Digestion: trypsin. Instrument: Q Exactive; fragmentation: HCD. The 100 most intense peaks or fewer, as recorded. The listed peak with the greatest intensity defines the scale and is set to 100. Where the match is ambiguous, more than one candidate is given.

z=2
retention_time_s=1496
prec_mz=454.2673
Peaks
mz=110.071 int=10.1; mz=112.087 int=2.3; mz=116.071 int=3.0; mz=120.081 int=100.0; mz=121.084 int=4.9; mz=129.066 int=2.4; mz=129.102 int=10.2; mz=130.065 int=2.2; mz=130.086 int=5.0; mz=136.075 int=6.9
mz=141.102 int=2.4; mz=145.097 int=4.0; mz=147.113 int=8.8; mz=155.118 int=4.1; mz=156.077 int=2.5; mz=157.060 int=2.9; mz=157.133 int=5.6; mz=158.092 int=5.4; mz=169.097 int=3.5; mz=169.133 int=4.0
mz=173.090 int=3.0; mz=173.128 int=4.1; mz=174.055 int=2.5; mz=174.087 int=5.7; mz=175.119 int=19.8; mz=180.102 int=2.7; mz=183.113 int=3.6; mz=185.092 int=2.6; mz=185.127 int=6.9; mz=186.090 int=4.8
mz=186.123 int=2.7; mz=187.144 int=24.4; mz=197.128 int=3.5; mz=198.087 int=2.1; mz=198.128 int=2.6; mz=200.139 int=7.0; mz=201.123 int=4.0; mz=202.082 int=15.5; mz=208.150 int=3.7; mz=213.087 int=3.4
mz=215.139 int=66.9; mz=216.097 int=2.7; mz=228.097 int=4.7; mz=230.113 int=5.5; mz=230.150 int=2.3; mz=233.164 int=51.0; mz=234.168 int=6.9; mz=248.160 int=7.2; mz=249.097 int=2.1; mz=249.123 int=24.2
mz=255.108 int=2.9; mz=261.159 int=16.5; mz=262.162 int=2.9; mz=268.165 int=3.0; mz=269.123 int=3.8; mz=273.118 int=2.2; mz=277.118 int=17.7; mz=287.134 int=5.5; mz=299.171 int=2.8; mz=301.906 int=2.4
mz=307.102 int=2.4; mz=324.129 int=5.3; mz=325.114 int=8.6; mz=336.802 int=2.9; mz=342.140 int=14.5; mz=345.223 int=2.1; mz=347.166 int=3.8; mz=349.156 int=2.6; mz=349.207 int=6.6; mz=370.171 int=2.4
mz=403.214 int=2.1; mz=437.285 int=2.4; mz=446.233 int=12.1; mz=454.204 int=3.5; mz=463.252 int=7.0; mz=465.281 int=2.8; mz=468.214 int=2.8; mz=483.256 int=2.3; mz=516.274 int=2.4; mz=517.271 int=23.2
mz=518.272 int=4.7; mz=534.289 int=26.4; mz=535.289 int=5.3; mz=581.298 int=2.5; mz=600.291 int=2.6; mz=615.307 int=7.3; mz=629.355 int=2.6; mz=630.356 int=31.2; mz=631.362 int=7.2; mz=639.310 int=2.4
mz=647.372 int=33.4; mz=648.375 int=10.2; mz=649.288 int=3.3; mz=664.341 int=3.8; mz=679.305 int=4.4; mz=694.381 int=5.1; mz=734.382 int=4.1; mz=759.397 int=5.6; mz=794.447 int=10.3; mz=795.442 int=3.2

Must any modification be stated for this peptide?
No, nothing to report.

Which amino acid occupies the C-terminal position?
It is lysine (K).

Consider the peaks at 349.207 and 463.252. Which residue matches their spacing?
The residue mass of asparagine (N) is 114.043, which matches the gap of 114.045.

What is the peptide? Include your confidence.
* LFIANTTK	99%

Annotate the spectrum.
* 120.08 = immonium F
* 233.16 = a2
* 647.37 = y6
* 534.29 = y5
* 261.16 = b2
* 794.45 = y7
* 648.38 = y6 13C
* 129.10 = y1-H2O
* 147.11 = y1
* 248.16 = y2
* 463.25 = y4
* 234.17 = a2 13C
* 185.13 = int(IA)
* 349.21 = y3
* 157.13 = int(IA-CO)
* 287.13 = int(ANT)
* 535.29 = y5 13C
* 130.09 = y1-NH3
* 121.08 = immonium F 13C
* 269.12 = int(ANT-H2O)
* 262.16 = b2 13C
* 299.17 = int(IAN)
* 216.10 = int(NT)
* 629.36 = y6-H2O
* 516.27 = y5-H2O
* 230.15 = y2-H2O
* 198.09 = int(NT-H2O)

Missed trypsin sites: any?
Missed sites: 0.